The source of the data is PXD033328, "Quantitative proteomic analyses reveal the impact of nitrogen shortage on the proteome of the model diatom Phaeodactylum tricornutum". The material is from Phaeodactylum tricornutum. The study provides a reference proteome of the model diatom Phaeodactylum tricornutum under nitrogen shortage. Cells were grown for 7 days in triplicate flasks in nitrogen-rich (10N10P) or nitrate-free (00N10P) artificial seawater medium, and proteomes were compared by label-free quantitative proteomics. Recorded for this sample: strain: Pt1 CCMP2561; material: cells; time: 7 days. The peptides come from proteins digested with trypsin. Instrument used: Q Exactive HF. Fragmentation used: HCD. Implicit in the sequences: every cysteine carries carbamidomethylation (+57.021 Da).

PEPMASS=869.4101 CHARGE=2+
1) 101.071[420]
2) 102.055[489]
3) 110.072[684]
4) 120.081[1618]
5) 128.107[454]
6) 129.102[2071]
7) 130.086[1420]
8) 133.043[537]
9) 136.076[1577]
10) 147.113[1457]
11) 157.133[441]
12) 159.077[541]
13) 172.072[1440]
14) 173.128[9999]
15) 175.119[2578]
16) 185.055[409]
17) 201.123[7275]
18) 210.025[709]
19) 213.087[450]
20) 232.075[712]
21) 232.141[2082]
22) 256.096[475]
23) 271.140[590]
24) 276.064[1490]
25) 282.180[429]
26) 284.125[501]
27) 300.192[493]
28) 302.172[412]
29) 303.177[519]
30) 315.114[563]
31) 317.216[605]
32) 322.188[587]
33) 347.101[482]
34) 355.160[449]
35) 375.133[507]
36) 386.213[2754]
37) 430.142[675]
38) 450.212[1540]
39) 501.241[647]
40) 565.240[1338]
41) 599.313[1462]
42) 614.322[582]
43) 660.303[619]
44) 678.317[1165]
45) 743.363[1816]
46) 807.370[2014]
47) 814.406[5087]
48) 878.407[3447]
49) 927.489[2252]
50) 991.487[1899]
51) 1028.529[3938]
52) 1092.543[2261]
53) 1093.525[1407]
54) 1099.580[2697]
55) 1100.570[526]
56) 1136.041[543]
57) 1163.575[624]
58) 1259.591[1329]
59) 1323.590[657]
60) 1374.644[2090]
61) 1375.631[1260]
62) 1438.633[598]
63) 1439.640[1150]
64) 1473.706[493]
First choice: SIVDCATLAELDM[Oxidation]QR
Probability correct: 99%
Modifications: oxidation on M13; Theoretical neutral mass: 1736.8073 Da; Precursor mass error: -1.0 ppm; Bonds covered: 13 of 14; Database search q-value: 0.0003; Source protein: 6-phosphogluconate dehydrogenase NADP-binding domain-containing protein (PTTT1_LOCUS2294, A0A8J9X0U6); Protein positions: 100-114; Observed mass: 1736.806 Da; Order taken from the database: S1-I2
Peak annotations:
* 173.13 = a2
* 201.12 = b2
* 814.41 = y7-64
* 878.41 = y7
* 386.21 = y3-64
* 1099.58 = y10-64
* 175.12 = y1
* 1092.54 = y9
* 927.49 = y8-64
* 807.37 = y6
* 991.49 = y8
* 743.36 = y6-64
* 450.21 = y3
* 276.06 = int DC
* 565.24 = y4
* 678.32 = y5
* 232.08 = int CA
* 1323.59 = y11
* 501.24 = y4-64
* 1163.58 = y10
* 660.30 = y5-18
* 1438.63 = y12
* 614.32 = y5-64
* 133.04 = immonium C(cam)
* 303.18 = y2
* 375.13 = int VDC
* 300.19 = b3
* 1473.71 = y13-64
* 102.06 = immonium E
* 347.10 = int DCA
* 282.18 = b3-18
* 101.07 = immonium Q